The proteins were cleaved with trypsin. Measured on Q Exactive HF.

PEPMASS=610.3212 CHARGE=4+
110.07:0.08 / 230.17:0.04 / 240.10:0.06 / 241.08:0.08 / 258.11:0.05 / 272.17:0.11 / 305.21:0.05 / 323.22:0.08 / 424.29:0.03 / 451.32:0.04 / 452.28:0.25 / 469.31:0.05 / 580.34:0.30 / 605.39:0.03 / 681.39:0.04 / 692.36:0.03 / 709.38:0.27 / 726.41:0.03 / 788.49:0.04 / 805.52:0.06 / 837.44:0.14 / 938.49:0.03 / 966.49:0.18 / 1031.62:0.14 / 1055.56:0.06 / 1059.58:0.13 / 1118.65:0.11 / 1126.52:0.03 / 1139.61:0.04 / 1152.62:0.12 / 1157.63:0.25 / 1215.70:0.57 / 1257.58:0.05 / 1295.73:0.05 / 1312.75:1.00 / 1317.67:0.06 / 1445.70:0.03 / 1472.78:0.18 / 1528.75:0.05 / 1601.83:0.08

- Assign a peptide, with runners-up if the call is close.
  1. [+304.2071]-FQEQEC[+57.0215]PPSPEPTRK[+304.2071] (confidence 0.99)

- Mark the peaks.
  451.32 y1; 805.52 y4; 1031.62 y6; 1118.65 y7; 1215.70 y8; 1312.75 y9; 1472.78 y10; 1601.83 y11; 452.28 b1; 580.34 b2; 709.38 b3; 837.44 b4; 966.49 b5; 1126.52 b6; 788.49 y4-NH3; 1295.73 y9-NH3; 692.36 b3-NH3; 424.29 a1; 681.39 a3; 938.49 a5; 240.10 internal QE-H2O; 258.11 internal QE; 305.21 tag ion

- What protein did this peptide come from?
  RCG40097 (Rras2, F7ESH4), residues 178 to 192.